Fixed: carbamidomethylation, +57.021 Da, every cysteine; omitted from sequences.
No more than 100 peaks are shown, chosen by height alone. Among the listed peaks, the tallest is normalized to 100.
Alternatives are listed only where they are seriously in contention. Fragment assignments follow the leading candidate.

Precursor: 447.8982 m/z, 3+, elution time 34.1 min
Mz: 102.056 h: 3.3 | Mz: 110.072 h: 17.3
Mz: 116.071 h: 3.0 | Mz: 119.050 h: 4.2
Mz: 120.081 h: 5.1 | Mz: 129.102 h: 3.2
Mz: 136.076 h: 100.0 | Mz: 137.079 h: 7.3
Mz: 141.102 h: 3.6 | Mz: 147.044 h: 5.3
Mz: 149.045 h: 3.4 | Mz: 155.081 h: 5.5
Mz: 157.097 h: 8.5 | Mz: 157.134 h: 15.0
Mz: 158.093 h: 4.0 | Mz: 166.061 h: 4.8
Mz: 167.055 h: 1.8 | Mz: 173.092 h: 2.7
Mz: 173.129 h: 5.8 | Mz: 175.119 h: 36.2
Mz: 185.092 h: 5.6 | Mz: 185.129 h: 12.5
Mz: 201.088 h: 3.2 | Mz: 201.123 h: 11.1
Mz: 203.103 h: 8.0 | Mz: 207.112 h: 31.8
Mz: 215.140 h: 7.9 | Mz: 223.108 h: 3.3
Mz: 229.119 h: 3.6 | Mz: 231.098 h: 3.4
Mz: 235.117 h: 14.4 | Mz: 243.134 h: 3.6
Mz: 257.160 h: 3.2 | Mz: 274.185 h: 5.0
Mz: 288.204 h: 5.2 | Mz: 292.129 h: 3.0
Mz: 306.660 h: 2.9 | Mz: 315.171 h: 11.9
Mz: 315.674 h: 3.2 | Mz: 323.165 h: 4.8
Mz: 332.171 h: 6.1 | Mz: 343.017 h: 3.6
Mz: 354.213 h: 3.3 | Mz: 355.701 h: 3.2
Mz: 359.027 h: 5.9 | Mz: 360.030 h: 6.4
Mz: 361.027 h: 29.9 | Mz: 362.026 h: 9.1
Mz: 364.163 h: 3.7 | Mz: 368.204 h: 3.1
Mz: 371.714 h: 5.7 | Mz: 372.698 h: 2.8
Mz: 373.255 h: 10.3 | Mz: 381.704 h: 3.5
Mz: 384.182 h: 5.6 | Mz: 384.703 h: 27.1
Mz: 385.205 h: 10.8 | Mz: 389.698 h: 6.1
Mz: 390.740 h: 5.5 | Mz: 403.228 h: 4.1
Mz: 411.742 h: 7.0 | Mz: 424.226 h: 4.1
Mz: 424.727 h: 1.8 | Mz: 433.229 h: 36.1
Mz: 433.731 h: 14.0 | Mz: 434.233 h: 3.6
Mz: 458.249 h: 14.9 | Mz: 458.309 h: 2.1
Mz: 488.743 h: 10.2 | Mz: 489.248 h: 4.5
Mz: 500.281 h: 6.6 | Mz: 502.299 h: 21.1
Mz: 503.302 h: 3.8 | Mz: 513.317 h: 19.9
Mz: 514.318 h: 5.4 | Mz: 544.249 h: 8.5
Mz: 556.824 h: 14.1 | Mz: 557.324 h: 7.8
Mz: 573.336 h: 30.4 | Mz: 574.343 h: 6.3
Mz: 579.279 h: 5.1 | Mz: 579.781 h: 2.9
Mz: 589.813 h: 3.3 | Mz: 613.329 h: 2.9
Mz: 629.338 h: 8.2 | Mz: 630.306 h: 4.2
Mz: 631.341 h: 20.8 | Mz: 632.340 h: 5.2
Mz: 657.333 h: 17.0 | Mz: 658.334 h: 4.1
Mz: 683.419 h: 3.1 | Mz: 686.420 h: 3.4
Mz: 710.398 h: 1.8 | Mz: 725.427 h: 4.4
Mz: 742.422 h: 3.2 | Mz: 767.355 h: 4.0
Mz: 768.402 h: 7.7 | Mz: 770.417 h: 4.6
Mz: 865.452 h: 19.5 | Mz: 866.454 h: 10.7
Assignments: imm. E = 102.056, imm. H = 110.072, imm. Y = 136.076, imm. Y 13C = 137.079, internal AL-CO = 157.134, y1-NH3 = 158.093, y1 = 175.119, internal AL = 185.129, internal EV-CO = 201.123, a2 = 207.112, internal LE-CO = 215.140, internal EV = 229.119, internal PH = 235.117, internal LE = 243.134, y8+++ = 332.171, internal EPH = 364.163, y6++ = 384.703, y6++ 13C = 385.205, y3 = 403.228, y7-H2O++ = 424.226, y7-H2O++ 13C = 424.727, y7++ = 433.229, y7++ 13C = 433.731, y7++ 13C2 = 434.233, y8-H2O++ = 488.743, y8-H2O++ 13C = 489.248, y4 = 502.299, y4 13C = 503.302, y10++ = 589.813, y5-H2O = 613.329, y5 = 631.341, y5 13C = 632.340, y6 = 768.402, y7 = 865.452, y7 13C = 866.454
Top hit: YALEPHEVLDR
Estimated probability: 0.99
Other possibilities: none found
Mods: none | Chemical formula: C60H92N16O19 | Source protein: Thioredoxin domain-containing protein (FRAAL5492, Q0REI5) | Residues: 252-262 | Protein's organism: Frankia alni | Order not shown by the fragments: A2-L3, L9-D10

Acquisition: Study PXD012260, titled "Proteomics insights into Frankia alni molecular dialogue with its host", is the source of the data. The sample was obtained from Frankia alni ACN14a. Recorded for this sample: strain: ACN14a. Protease: trypsin. Instrument | Q Exactive.